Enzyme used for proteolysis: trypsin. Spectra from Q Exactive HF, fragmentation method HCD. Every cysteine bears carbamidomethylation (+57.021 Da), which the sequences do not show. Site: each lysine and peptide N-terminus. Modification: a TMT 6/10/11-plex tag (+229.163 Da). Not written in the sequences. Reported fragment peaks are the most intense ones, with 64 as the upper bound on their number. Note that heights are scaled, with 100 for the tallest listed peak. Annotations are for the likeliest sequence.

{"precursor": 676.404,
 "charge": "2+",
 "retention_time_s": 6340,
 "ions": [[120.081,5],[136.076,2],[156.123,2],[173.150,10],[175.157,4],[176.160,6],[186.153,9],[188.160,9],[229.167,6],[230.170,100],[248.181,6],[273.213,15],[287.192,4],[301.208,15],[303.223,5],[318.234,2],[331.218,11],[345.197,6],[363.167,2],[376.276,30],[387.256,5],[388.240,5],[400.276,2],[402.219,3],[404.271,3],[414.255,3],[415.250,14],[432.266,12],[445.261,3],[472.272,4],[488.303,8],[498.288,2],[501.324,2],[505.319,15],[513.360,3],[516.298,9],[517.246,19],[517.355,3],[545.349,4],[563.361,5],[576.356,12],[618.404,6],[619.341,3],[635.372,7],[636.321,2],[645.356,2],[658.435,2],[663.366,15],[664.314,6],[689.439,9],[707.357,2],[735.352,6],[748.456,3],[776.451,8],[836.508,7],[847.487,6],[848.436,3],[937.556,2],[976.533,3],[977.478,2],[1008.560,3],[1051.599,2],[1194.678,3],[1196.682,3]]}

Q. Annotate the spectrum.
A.
- y1, 376.276
- y2, 505.319
- y3, 576.356
- y4, 689.439
- y5, 836.508
- y6, 937.556
- y7, 1051.599
- b1, 301.208
- b2, 415.250
- b3, 516.298
- b4, 663.366
- b5, 776.451
- b6, 847.487
- b7, 976.533
- b3-H2O, 498.288
- b4-H2O, 645.356
- a1, 273.213
- a2, 387.256
- a3, 488.303
- a4, 635.372
- a5, 748.456
- internal NTF, 363.167
- F immonium, 120.081
- tag ion, 230.170

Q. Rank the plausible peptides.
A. ANTFLAEK (prob. 0.99)
Looks chimeric with: DGDFAIEK, charge 2, m/z 676.88; its peaks: b2 402.219, b3 517.246, y3 618.404, b4 664.314, b5 735.352, b6 848.436, b7 977.478, y7 1008.560